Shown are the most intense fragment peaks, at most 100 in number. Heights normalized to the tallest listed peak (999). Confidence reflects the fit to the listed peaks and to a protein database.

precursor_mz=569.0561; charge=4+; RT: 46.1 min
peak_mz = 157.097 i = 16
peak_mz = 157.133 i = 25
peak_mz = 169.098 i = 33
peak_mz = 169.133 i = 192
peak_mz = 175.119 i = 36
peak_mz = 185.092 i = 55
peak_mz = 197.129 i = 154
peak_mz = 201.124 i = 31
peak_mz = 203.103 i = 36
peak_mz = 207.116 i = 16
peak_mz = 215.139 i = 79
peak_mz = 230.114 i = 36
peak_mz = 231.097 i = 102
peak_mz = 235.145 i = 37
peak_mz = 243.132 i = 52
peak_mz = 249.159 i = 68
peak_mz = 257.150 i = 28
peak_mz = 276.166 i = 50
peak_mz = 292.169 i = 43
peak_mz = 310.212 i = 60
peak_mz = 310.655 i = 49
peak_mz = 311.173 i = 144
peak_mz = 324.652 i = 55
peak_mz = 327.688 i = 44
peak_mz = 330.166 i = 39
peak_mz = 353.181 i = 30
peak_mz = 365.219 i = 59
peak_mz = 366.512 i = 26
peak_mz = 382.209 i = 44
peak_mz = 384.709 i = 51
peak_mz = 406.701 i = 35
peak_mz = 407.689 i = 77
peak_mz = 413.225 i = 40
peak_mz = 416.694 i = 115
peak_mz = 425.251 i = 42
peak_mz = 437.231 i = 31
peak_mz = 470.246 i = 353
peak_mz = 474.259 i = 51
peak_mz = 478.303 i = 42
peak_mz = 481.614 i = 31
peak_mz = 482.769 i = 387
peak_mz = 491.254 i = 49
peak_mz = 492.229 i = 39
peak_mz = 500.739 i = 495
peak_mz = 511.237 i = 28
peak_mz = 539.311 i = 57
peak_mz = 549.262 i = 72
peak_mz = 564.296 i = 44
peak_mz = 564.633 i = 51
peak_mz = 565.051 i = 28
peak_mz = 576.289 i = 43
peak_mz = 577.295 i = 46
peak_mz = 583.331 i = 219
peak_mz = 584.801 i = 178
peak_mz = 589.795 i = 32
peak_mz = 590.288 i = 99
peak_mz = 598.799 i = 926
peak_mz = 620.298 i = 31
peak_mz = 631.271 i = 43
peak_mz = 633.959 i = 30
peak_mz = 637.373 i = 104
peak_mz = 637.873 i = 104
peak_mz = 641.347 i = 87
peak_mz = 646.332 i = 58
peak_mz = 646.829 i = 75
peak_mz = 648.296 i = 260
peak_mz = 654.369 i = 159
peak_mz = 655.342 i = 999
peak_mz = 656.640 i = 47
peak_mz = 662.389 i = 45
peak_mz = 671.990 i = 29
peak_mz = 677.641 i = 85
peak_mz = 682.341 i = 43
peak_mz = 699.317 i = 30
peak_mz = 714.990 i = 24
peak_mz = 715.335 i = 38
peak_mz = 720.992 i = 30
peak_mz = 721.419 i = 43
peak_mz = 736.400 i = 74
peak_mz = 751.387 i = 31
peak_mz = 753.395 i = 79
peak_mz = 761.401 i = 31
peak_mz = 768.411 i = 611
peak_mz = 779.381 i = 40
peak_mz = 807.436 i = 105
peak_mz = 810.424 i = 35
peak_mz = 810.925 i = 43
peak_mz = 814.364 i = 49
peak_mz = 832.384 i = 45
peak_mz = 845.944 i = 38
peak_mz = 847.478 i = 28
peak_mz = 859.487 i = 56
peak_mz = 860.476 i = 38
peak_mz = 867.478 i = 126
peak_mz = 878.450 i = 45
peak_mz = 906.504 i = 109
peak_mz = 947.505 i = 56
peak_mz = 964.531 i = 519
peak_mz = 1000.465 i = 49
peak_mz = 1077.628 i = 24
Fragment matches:
- y1 +R, 175.119
- y2 +T, 276.166
- y3 +H, 413.225
- y3 2+, 207.116
- y4 +G, 470.246
- y5 +L, 583.331
- y5 2+, 292.169
- y6 +A, 654.369
- y6 2+, 327.688
- y7 +N, 768.411
- y7 2+, 384.709
- y8 +V, 867.478
- y9 +P, 964.531
- y9 2+, 482.769
- y10 2+ +L, 539.311
- y12 2+ +PV, 637.373
- y12 3+, 425.251
- y14 2+ +PA, 721.419
- b4, 511.237
- b5 +H, 648.296
- b5 2+, 324.652
- b7 +PS, 832.384
- b7 2+, 416.694
- b9 +PA, 1000.465
- b9 2+, 500.739
- b10 2+ +P, 549.262
- b10 3+, 366.512
- b11 2+ +V, 598.799
- b12 2+ +L, 655.342
- b12 3+, 437.231
- b14 2+ +PV, 753.395
- b15 2+ +N, 810.424
- b16 2+ +A, 845.944
- b16 3+, 564.296
- y7-NH3, 751.387
- y9-NH3, 947.505
- y9-NH3 2+, 474.259
- b5-NH3, 631.271
- b7-H2O, 814.364
- b7-H2O 2+, 407.689
- b9-NH3 2+, 492.229
- b11-H2O 2+, 589.795
- b11-NH3 2+, 590.288
- b12-H2O 2+, 646.332
- b12-NH3 2+, 646.829
- a5, 620.298
- internal-PS-CO, 157.097
- internal-PA, 169.098
- internal-PV-CO, 169.133
- internal-PS, 185.092
- internal-PV, 197.129
- internal-PVL, 310.212
- internal-PVN, 311.173
- internal-PSPA, 353.181
- internal-PAPV, 365.219
- internal-PVNA, 382.209
- internal-PAPVL, 478.303
- b16 3+ 13C, 564.633
- y12 2+ 13C, 637.873
- b15 2+ 13C, 810.925
Rank 1: [Carbamyl]-RHSSHPSPAPVLPVNALGHTR
Confidence: very high, 99%
Calculated mass: 2272.1937 Da | Error: +0.7 ppm | Intensity explained: 79% | Organism: Homo sapiens | Observed mass: 2272.195 Da | Stretches of unproven order: R1-S4, P6-S7, P8-A9

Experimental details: Sample source (organism): Homo sapiens. Experimental condition: strain: U2OS; treatment: hydroxyurea; time: 2 h; extract: His10-SUMO-2 conjugate purification (denaturing). The sample was digested using trypsin. Method used for fragmentation: HCD.